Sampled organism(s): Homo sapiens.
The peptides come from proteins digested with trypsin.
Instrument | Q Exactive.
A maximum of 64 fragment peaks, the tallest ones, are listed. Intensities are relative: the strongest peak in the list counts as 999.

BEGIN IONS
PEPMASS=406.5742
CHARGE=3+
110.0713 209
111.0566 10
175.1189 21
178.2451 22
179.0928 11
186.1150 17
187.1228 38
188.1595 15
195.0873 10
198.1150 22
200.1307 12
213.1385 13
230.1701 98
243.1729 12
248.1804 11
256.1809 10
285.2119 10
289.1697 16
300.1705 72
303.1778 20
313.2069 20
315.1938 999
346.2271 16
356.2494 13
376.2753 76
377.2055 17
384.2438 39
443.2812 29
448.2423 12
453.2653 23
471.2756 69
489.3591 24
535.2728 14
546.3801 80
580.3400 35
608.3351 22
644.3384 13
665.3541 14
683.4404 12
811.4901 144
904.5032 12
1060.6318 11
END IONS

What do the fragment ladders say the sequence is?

The 3+ precursor ion, m/z 406.5742, has neutral mass 1216.701 Da.

y-ion series, C-terminus onward, starting at 19.018 (water plus a proton):
y1 376.2753: +357.2575 = K(+229.16)
y2 489.3591: +113.0838 = L/I
y3 546.3801: +57.0210 = G
y4 683.4404: +137.0603 = H
From: last y ion; to: whole peptide (MH+); difference: 534.27 = a gap, left open

The b ladder begins at 1.007 (a proton) and is read from the N-terminus:
b1 377.2055: +376.1982 = M(+15.99) with the terminal +229.16
b2 448.2423: +71.0368 = A
b3 535.2728: +87.0305 = S

The peptide that matches is [TMT6plex]-M[Oxidation]ASHGIK[TMT6plex], with a calculated mass of 1216.700 Da. Telling L from I takes more than these masses.

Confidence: 99%
Ion assignments:
376.2753,y1
489.3591,y2
546.3801,y3
683.4404,y4
377.2055,b1
448.2423,b2
535.2728,b3
384.2438,b2-CH4SO
471.2756,b3-CH4SO
608.3351,b4-CH4SO
665.3541,b5-CH4SO
110.0713,H immonium
230.1701,whole tag